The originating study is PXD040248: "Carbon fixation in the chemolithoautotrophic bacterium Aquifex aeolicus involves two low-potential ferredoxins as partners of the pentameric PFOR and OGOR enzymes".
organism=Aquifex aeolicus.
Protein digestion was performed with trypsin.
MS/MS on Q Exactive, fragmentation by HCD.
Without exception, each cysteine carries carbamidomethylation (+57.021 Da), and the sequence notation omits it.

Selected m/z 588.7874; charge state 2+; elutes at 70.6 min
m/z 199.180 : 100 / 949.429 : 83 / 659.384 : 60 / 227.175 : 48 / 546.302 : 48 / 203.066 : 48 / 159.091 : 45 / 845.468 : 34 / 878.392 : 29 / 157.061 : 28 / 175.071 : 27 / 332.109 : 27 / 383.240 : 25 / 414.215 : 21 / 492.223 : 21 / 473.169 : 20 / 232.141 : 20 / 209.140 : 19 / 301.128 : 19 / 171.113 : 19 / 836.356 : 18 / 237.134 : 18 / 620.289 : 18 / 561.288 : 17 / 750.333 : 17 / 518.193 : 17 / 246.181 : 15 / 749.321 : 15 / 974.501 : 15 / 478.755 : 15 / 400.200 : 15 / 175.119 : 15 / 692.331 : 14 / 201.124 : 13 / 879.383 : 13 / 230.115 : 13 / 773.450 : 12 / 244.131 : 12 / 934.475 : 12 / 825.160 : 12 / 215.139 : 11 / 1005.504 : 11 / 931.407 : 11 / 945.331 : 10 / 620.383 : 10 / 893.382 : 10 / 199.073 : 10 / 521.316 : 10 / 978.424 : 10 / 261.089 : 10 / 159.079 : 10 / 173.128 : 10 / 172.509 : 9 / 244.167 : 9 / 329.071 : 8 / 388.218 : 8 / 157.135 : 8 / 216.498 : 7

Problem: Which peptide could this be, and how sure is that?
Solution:
* SDEWIYHVK: 0.99

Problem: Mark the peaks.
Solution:
y2 246.18
y3 383.24
y4 546.30
y5 659.38
y6 845.47
y7 974.50
b2 203.07
b3 332.11
b4 518.19
y7-H2O²⁺ 478.76
a2 175.07
internal YHV 400.20
internal IYH 414.22
imm(W) 159.09

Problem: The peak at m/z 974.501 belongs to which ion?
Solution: m/z: 974.501 | Ion: y7 | Description: the last 7 residues (EWIYHVK), charge 1+

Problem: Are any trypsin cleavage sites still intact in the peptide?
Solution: Zero missed sites.

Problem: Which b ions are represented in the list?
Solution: b2, b3 and b4.